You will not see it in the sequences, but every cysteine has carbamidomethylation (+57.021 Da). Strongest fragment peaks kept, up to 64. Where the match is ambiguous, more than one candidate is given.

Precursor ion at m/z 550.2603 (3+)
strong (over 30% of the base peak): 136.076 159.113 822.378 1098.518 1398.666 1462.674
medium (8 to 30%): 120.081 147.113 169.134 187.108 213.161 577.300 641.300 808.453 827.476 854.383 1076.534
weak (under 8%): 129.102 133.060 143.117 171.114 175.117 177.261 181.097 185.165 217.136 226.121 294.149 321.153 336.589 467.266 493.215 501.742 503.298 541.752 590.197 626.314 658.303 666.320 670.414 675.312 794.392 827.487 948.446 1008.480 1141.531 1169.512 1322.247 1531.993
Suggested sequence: SVFERYPEPSYM(ox)K (confidence 0.90)
Modified residues: oxidation on M12 | Formula: C75H109N17O23S | Mass error: -0.7 ppm | Backbone bonds with an ion: 5 of 12 | Protein's organism: Trichoplusia ni | Precursor neutral mass: 1647.759 Da
Annotation: 120.08: imm(F), 129.10: y1-H2O, 136.08: imm(Y), 147.11: y1, 159.11: a2, 187.11: b2, 294.15: y2, 321.15: y5²⁺, 577.30: y5-CH4SO, 641.30: y5, 658.30: y10²⁺, 1008.48: b8, 1398.67: y11-CH4SO, 1462.67: y11

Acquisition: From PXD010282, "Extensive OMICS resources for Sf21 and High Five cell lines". The study covers Spodoptera frugiperda and Trichoplusia ni. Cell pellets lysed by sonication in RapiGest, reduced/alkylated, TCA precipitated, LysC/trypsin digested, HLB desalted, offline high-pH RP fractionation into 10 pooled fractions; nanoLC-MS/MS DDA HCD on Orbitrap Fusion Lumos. The sample: strain: High Five; material: cells; extract: tryptic peptides, high pH reversed-phase prefractionated; method: MaxQuant Andromeda peak list, HCD FTMS. Cleavage enzyme: trypsin. Fragments with a clear isotope pattern were recalculated as singly charged ions.